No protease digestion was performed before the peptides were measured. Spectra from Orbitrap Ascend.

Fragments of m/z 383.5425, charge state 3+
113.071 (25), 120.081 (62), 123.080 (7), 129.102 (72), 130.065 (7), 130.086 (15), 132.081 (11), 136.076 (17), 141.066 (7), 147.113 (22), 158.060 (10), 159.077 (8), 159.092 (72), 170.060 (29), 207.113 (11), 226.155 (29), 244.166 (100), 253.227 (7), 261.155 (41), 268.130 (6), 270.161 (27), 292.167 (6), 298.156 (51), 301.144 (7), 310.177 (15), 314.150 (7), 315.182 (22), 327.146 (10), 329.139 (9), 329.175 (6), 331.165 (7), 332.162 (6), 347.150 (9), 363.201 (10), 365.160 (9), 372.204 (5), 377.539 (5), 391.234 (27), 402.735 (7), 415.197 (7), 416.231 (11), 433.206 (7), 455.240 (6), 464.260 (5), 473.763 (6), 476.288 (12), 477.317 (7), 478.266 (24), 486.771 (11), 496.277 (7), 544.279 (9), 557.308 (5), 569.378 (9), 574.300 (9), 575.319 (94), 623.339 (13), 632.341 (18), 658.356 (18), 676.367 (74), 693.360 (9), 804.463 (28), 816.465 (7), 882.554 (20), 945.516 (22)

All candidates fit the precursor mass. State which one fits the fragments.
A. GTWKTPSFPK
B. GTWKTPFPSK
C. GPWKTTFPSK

Pick A, GTWKTPSFPK. Totals of matched b and y ions: 10 for A, 8 for B and 2 for C.

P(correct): 99%
Labelled peaks: 147.113 -> y1 +K, 244.166 -> y2 +P, 391.234 -> y3 +F, 478.266 -> y4 +S, 575.319 -> y5 +P, 676.367 -> y6 +T, 804.463 -> y7 +K, 402.735 -> y7 2+, 159.077 -> b2 +GT, 574.300 -> b5 +WKT, 129.102 -> y1-H2O, 130.086 -> y1-NH3, 226.155 -> y2-H2O, 557.308 -> y5-H2O, 658.356 -> y6-H2O, 486.771 -> y8-H2O 2+, 141.066 -> b2-H2O, 327.146 -> b3-H2O, 455.240 -> b4-H2O, 377.539 -> parent-H2O 3+, 314.150 -> int. PSF-H2O, 315.182 -> int. WK, 332.162 -> int. PSF, 416.231 -> int. TWK, 433.206 -> int. TPSF, 120.081 -> immonium F, 159.092 -> immonium W